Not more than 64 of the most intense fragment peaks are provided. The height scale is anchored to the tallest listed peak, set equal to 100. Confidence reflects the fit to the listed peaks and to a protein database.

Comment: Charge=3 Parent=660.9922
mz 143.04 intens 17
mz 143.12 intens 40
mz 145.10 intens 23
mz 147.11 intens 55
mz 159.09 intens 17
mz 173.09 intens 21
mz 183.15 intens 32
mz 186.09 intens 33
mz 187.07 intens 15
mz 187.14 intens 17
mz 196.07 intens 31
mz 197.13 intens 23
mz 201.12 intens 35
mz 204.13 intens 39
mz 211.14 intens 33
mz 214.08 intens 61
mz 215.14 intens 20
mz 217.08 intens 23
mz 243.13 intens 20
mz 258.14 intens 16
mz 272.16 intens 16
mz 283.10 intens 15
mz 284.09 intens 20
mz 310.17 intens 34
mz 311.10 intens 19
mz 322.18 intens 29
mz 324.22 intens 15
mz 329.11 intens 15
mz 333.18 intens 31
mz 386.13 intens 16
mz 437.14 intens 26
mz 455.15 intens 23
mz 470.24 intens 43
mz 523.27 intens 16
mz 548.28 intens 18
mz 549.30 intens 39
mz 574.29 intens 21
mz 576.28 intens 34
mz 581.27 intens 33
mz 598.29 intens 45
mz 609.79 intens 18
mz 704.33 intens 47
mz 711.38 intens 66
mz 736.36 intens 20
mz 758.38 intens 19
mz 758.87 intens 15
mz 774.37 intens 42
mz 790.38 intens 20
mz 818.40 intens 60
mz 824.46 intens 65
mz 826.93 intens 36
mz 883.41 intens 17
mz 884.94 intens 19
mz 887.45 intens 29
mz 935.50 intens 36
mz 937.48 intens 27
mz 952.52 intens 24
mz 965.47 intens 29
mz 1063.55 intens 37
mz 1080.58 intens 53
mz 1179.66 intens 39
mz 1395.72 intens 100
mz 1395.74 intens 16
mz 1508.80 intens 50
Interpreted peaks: y1 +K = 147.11, y2 +G = 204.13, y3 +E = 333.18, y4 +H = 470.24, y5 +Q = 598.29, y6 +I = 711.38, y7 +L = 824.46, y8 +Q = 952.52, y9 +Q = 1080.58, y10 +V = 1179.66, y12 +SE = 1395.72, y13 +I = 1508.80, y15 2+ +GS = 826.93, b1 +(fo)-N = 143.04, b2 +A = 214.08, b3 +D = 329.11, b4 +G = 386.13, y5-NH3 = 581.27, y8-NH3 = 935.50, y9-NH3 = 1063.55, b2-H2O = 196.07, b3-H2O = 311.10, b5-H2O = 455.15, a2 = 186.09, int. AD = 187.07, int. SI = 201.12, int. SE = 217.08, int. GSI = 258.14
Best match: (fo)-NADGSISEVQQLIQHEGK - 0.85
PTMs: formylation on the N-terminus; Theoretical neutral mass: 1979.9548 Da; Mass error: -0.0 ppm; Matched intensity: 54%; Backbone bonds with an ion: 16 of 17; Protein: 6-phosphogluconolactonase (SAMN05444388_105195, A0A1M5P155); Protein positions: 138-155; Species: Flavobacterium johnsoniae; Precursor neutral mass: 1979.955 Da; Residues the ladder does not order: S7-E8

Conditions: Organism of origin: Flavobacterium johnsoniae. Sample details: strain: CJ1827 (streptomycin-resistant derivative of ATCC 17061); material: cell lysate; medium: Casitone Yeast Extract (CYE); extract: anti-GFP co-immunoprecipitation after DSSO cross-linking. Cleavage enzyme: trypsin. These spectra were measured on Q Exactive Plus. The peak lists were processed by MaxQuant, which moves fragments of known charge to their 1+ m/z.